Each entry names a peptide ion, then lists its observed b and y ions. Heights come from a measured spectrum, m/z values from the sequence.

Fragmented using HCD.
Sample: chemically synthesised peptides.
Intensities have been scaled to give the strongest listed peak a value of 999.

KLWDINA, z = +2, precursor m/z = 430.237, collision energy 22
204.0979 460 y2
242.1863 180 b2
272.1499 20 b4²⁺
317.1819 40 y3
328.6920 30 b5²⁺
385.7134 80 b6²⁺
428.2656 350 b3
432.2089 50 y4
543.2925 999 b4
618.2882 50 y5
656.3766 979 b5
770.4196 519 b6

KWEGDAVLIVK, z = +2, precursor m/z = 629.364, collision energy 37
147.1128 999 y1
246.1812 977 y2
315.1815 178 b2
344.1585 44 b6²⁺
359.2653 355 y3
393.6927 22 b7²⁺
472.3493 422 y4
501.2456 22 b4
571.4178 89 y5
616.2725 133 b5
642.4549 155 y6
687.3097 333 b6
757.4818 22 y7
786.3781 755 b7
814.5033 222 y8
899.4622 711 b8
943.5459 333 y9
1012.5462 200 b9
1111.6146 22 b10
1129.6252 178 y10

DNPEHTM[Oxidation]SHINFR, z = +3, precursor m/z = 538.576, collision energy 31
175.1190 104 y1
230.0771 358 b2
322.1874 60 y2
343.6903 60 y5²⁺
436.2303 328 y3
460.7240 104 y7²⁺
511.2478 328 y8²⁺
549.3143 403 y4
579.7773 984 y9²⁺
644.2986 254 y10²⁺
686.3733 89 y5
692.8250 999 y11²⁺
773.4053 149 y6
920.4407 104 y7
1021.4884 119 y8
1158.5472 45 y9

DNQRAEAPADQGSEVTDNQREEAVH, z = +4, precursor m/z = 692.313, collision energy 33
156.0768 999 y1
230.0771 40 b2
255.1452 120 y2
326.1823 60 y3
357.6619 30 b6²⁺
393.1805 60 b7²⁺
441.7068 130 b8²⁺
455.2249 20 y4
477.2254 40 b9²⁺
491.7387 80 y8²⁺
514.2368 40 b4
534.7389 30 b10²⁺
549.2521 50 y9²⁺
584.2675 20 y5
585.2739 50 b5
598.7682 20 b11²⁺
599.7760 200 y10²⁺
627.2789 60 b12²⁺
649.3102 160 y11²⁺
661.2997 130 y18³⁺
713.8315 110 y12²⁺
714.3165 440 b6
728.3284 10 b20³⁺
740.3686 20 y6
757.3475 230 y13²⁺
785.3536 799 b7
785.8582 340 y14²⁺
849.8875 50 y15²⁺
868.4272 20 y7
907.4010 70 y16²⁺
942.9196 40 y17²⁺
953.4435 110 b9
982.4701 40 y8
991.4459 30 y18²⁺
1068.4705 120 b10
1097.4971 20 y9
1198.5447 50 y10

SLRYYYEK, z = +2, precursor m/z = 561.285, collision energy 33
147.1128 799 y1
201.1234 100 b2
276.1554 250 y2
342.1792 40 b5²⁺
357.2245 290 b3
423.7109 10 b6²⁺
439.2187 140 y3
461.2269 10 y6²⁺
488.2322 10 b7²⁺
517.7689 20 y7²⁺
520.2878 240 b4
602.2820 40 y4
683.3511 999 b5
765.3454 80 y5
846.4145 949 b6
921.4465 70 y6
975.4570 859 b7